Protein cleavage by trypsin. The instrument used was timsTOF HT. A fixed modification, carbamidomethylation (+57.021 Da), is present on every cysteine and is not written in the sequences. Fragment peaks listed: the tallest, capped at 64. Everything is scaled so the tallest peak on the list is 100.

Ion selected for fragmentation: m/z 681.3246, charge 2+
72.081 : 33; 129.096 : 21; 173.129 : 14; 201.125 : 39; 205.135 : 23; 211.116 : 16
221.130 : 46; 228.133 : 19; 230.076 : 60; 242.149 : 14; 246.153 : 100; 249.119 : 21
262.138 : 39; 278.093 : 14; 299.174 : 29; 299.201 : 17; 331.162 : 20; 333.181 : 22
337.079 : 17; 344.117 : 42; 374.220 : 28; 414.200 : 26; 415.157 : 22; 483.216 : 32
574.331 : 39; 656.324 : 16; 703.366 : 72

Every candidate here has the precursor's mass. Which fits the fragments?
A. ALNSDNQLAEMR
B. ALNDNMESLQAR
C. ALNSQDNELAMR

ALNDNMESLQAR, listed as B.

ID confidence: 99%
Peak assignments: 246.15: y2 | 299.17: b3 | 374.22: y3 | 414.20: b4 | 574.33: y5 | 703.37: y6